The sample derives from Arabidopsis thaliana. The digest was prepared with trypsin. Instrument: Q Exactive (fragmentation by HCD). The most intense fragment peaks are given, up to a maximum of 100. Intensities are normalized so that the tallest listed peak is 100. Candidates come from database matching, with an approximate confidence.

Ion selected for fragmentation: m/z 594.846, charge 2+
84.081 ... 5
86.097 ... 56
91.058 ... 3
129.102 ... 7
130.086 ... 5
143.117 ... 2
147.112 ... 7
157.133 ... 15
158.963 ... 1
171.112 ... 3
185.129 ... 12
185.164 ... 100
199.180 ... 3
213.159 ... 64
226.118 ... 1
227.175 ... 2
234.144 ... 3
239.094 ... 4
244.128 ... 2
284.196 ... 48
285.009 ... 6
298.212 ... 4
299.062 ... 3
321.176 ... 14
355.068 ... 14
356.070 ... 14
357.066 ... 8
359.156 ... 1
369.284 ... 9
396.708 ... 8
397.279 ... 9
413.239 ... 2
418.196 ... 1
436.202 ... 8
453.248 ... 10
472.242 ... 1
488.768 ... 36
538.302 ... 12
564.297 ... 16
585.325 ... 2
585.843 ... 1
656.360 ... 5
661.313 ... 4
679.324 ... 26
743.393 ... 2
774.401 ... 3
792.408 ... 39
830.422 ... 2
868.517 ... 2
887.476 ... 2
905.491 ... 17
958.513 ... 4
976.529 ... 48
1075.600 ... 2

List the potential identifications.
LVALIDKDSSK
Match probability: 99%

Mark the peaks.
84.081 immonium K-NH3; 86.097 immonium L/I; 129.102 y1-H2O; 130.086 y1-NH3; 143.117 int. VA-CO; 147.112 y1; 157.133 int. AL-CO; 171.112 int. VA; 185.129 int. AL; 185.164 a2; 199.180 int. LI-CO; 213.159 b2; 227.175 int. LI; 234.144 y2; 244.128 int. DK; 284.196 b3; 298.212 int. ALI; 321.176 y3; 359.156 int. DKD; 369.284 a4; 396.708 y7++; 397.279 b4; 413.239 int. ALID; 418.196 y4-H2O; 436.202 y4; 453.248 y8++; 472.242 int. IDKD; 488.768 y9++; 538.302 y10++; 564.297 y5; 585.843 precursor-H2O++; 661.313 y6-H2O; 679.324 y6; 774.401 y7-H2O; 792.408 y7; 868.517 b8; 887.476 y8-H2O; 905.491 y8; 958.513 y9-H2O; 976.529 y9; 1075.600 y10